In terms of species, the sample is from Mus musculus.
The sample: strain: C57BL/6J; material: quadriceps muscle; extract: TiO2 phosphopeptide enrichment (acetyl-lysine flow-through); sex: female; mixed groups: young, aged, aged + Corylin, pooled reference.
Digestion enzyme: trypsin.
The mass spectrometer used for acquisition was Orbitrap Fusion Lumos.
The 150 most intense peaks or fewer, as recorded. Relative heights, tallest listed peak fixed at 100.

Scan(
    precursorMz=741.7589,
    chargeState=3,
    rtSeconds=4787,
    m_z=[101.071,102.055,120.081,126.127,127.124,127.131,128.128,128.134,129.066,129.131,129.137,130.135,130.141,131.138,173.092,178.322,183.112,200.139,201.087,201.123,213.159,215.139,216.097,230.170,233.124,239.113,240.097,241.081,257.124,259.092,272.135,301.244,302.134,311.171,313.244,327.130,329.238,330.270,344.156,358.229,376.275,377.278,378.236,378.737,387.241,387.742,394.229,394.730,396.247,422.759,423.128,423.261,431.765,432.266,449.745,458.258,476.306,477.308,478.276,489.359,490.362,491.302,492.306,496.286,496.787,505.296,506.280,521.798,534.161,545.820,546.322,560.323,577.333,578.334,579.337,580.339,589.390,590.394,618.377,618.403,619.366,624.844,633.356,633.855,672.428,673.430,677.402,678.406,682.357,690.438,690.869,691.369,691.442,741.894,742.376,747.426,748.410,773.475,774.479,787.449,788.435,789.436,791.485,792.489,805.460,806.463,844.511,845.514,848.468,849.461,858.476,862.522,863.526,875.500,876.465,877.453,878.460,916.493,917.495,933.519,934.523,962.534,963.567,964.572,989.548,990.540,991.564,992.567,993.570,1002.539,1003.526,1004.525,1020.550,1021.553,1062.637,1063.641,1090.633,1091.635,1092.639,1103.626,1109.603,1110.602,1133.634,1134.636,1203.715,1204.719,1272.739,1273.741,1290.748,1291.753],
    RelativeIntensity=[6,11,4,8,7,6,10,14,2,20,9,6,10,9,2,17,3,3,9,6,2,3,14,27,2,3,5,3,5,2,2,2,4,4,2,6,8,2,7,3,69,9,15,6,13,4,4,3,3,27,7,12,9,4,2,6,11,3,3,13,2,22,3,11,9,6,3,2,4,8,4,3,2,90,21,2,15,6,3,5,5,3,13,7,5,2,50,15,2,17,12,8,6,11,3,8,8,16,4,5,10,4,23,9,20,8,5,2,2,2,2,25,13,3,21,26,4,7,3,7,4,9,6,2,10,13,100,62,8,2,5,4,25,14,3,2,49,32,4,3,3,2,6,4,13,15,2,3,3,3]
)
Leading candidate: (tmt)-VFLTTAEVISQQVSDK(tmt)
Reliability: confident
Calculated monoisotopic mass: 2222.2564 Da
Mass error: -0.7 ppm
Intensity explained: 73%
Bonds covered: 15 of 15
Protein: NADP-dependent malic enzyme (Me1, P06801)
Position in protein: 477-492
Organism: Mus musculus
Peak labels: immonium Q = 101.07; immonium E = 102.06; immonium F = 120.08; reporter = 126.13; reporter = 127.12; reporter = 127.13; reporter = 128.13; reporter = 128.13; reporter = 129.13; reporter = 129.14; reporter = 130.14; reporter = 130.14; reporter = 131.14; internal TA = 173.09; internal IS-H2O = 183.11; internal AE = 201.09; internal IS = 201.12; internal VI = 213.16; internal LT = 215.14; internal SQ = 216.10; tag ion = 230.17; internal QQ = 257.12; a(1) = 301.24; internal TAE = 302.13; b(1) = 329.24; internal SQQ = 344.16; y(1) = 376.28; y(1) 13C = 377.28; y(5)-H2O^2 = 394.23; y(5)-H2O^2 13C = 394.73; y(6)-H2O^2 = 458.26; b(2) = 476.31; b(2) 13C = 477.31; y(2) = 491.30; y(2) 13C = 492.31; y(3)-H2O = 560.32; y(3) = 578.33; y(3) 13C = 579.34; y(3) 13C2 = 580.34; b(3) = 589.39; b(3) 13C = 590.39; b(4)-H2O = 672.43; b(4)-H2O 13C = 673.43; y(4) = 677.40; y(4) 13C = 678.41; b(4) = 690.44; b(4) 13C = 691.44; b(5)-H2O = 773.48; b(5)-H2O 13C = 774.48; y(5)-H2O = 787.45; y(5)-NH3 = 788.44; y(5)-NH3 13C = 789.44; b(5) = 791.49; b(5) 13C = 792.49; y(5) = 805.46; y(5) 13C = 806.46; b(6)-H2O = 844.51; b(6)-H2O 13C = 845.51; b(6) = 862.52; b(6) 13C = 863.53; y(6)-NH3 = 916.49; y(6)-NH3 13C = 917.50; y(6) = 933.52; y(6) 13C = 934.52; a(7) = 963.57; a(7) 13C = 964.57; b(7) = 991.56; b(7) 13C = 992.57; b(7) 13C2 = 993.57; y(7)-H2O = 1002.54; y(7)-NH3 = 1003.53; y(7)-NH3 13C = 1004.53; y(7) = 1020.55; y(7) 13C = 1021.55; a(8) = 1062.64; a(8) 13C = 1063.64; b(8) = 1090.63; b(8) 13C = 1091.64; b(8) 13C2 = 1092.64; y(8) = 1133.63; y(8) 13C = 1134.64; b(9) = 1203.72; b(9) 13C = 1204.72; b(10)-H2O = 1272.74; b(10)-H2O 13C = 1273.74; b(10) = 1290.75; b(10) 13C = 1291.75